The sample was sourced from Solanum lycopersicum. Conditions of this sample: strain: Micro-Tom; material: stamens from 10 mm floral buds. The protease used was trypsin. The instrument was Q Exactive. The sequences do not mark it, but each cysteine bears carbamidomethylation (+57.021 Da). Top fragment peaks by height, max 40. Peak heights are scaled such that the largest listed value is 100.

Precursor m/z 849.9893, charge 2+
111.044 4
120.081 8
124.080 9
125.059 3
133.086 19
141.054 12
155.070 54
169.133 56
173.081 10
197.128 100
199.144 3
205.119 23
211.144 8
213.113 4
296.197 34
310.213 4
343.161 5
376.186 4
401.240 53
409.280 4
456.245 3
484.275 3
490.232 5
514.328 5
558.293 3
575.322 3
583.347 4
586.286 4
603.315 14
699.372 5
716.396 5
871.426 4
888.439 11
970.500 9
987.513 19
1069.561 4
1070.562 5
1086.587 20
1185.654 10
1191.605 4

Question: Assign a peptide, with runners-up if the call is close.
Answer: LFDNILGDVVVIPVVS
How sure: 0.99

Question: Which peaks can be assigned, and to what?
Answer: 401.24 y4, 296.20 internal PVV, 205.12 y2, 1086.59 b10, 987.51 b9, 603.32 b5, 888.44 b8, 1185.65 b11, 970.50 b9-NH3, 120.08 immonium F, 490.23 b4, 514.33 y5, 343.16 internal DNI, 716.40 b6, 699.37 b6-NH3, 1070.56 b10-NH3 13C, 586.29 b5-NH3, 1069.56 b10-NH3, 871.43 b8-NH3, 409.28 internal VVIP, 310.21 internal VIP, 376.19 b3, 575.32 a5, 456.25 internal DNIL

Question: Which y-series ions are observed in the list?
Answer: y2, y4 and y5.